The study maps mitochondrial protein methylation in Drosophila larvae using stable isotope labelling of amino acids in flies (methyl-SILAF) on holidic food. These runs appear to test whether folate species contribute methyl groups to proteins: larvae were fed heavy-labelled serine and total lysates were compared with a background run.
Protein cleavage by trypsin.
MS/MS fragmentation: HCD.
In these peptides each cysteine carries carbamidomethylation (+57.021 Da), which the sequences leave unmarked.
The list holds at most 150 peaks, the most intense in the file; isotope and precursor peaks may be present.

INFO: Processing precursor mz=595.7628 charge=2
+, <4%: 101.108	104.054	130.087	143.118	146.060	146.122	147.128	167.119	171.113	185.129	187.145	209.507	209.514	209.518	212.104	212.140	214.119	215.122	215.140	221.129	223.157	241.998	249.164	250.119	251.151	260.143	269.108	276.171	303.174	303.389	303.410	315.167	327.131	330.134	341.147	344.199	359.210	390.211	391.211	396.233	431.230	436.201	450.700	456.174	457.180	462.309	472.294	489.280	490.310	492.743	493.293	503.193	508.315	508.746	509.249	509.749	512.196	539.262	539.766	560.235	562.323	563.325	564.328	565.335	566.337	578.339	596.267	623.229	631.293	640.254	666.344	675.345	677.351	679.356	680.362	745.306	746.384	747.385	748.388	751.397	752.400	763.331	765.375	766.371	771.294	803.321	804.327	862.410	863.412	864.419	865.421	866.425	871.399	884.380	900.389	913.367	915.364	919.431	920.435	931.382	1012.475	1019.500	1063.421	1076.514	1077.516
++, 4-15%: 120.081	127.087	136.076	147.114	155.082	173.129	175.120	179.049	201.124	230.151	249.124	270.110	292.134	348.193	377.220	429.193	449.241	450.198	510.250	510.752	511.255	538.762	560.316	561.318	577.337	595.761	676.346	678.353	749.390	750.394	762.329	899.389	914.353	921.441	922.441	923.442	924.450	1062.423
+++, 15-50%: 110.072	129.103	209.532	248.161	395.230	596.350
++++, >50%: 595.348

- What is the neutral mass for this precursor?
  1189.511 Da, where the mass equals 2 times (m/z − 1.00728).

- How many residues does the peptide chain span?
  9 residues long.

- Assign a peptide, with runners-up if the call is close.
  KMQNEMHLC, high

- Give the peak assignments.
  y1	179.049
y2	292.134
y3	429.193
y4	560.235
y6	803.321
y7	931.382
y8	1062.423
b2	260.143
b5	631.293
b6	762.329
b7	899.389
b7++	450.198
b8	1012.475
y7-H2O	913.367
y7-NH3	914.353
b6-NH3	745.306
a1	101.108
a7	871.399
parent++	595.761
MQNE internal	503.193
NEMH internal	512.196
immonium M	104.054
immonium H	110.072
b7++ 13C	450.700
parent++ 13C	596.267
b6 13C	763.331
y6 13C	804.327
b7 13C	900.389
y7-NH3 13C	915.364
y8 13C	1063.421